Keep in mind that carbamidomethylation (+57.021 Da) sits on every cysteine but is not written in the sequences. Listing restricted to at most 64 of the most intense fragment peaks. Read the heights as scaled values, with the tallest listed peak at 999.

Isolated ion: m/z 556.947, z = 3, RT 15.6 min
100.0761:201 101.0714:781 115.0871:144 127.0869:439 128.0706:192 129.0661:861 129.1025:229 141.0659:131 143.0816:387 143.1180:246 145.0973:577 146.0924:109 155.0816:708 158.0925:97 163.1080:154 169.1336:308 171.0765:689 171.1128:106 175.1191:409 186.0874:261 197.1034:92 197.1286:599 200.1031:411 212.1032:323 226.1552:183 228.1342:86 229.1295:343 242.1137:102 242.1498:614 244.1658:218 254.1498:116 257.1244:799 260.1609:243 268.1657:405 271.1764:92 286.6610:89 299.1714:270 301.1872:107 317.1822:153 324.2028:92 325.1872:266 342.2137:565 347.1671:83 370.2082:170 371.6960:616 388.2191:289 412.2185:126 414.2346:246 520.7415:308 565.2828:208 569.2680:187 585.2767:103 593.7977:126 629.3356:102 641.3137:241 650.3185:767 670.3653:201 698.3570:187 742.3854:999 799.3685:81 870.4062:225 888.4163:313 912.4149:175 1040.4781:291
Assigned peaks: 244.1658 (y2 +PK); 301.1872 (y3 +G); 388.2191 (y4 +S); 888.4163 (y9); 565.2828 (y11++ +P[Oxidation]K); 593.7977 (y12++ +G); 650.3185 (y13++ +P[Oxidation]); 129.0661 (b2 +GA); 200.1031 (b3 +A); 257.1244 (b4 +G); 370.2082 (b5 +I); 641.3137 (b14++); 129.1025 (y1-H2O); 226.1552 (y2-H2O); 698.3570 (y7-H2O); 870.4062 (y9-H2O); 585.2767 (y12-NH3++); 101.0714 (a2); 229.1295 (a4); 342.2137 (a5); 242.1137 (int(SGP)); 242.1498 (int(AGI)); 299.1714 (int(GP[Oxidation]K)); 412.2185 (int(P[Oxidation]GP[Oxidation]K))
Candidates:
1. GAAGIP[Oxidation]GP[Oxidation]KGDRGDSGPK 75%
Neutral mass: 1667.819 Da

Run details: Digest: trypsin. The mass spectrometer used for acquisition was Q Exactive.